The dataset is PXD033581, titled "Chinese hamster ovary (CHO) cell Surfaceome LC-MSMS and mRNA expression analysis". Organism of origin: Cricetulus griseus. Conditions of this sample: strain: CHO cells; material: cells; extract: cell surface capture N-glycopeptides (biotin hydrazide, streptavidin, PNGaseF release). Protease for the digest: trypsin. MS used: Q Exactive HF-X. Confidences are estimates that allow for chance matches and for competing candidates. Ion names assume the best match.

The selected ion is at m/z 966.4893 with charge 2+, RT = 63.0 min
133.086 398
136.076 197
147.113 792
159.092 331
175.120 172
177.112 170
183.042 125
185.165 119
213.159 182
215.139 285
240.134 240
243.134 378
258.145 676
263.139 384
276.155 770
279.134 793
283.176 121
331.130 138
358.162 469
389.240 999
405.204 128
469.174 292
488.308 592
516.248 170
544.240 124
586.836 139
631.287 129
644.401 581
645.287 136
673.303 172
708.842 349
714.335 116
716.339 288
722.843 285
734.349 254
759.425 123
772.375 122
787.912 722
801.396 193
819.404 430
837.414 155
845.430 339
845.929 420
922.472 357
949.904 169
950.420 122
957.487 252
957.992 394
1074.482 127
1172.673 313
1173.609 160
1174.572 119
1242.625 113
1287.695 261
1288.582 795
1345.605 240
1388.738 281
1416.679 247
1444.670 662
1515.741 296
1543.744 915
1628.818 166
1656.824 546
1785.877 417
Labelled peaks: 147.113 y1 +K; 276.155 y2 +E; 389.240 y3 +L; 488.308 y4 +V; 644.401 y6 +GV; 759.425 y7 +D; 1172.673 y11; 586.836 y11(2+); 1287.695 y12 +D; 1388.738 y13 +T; 787.912 y14(2+) +W; 845.430 y15(2+) +N[Deamidated]; 243.134 b2 +LE; 358.162 b3 +N[Deamidated]; 544.240 b4 +W; 645.287 b5 +T; 1074.482 b9; 1288.582 b11 +VD; 1345.605 b12 +G; 673.303 b12(2+); 1444.670 b13 +V; 722.843 b13(2+); 1543.744 b14 +V; 772.375 b14(2+); 1656.824 b15 +L; 1785.877 b16 +E; 258.145 y2-H2O; 215.139 a2; 516.248 a4; 1416.679 a13; 1515.741 a14; 957.487 prec-H2O(2+); 185.165 internal-VL-CO; 213.159 internal-VL; 159.092 imm W; 845.929 y15(2+) M+1; 957.992 prec-H2O(2+) M+1
Suggested sequence: LEN[Deamidated]WTDASRVDGVVLEK 99%
Modifications: deamidation on N3
Calculated monoisotopic mass: 1930.9636 Da
Error: +0.2 ppm
Intensity explained: 70%
Backbone bonds with an ion: 13 of 16
Measured neutral mass: 1930.964 Da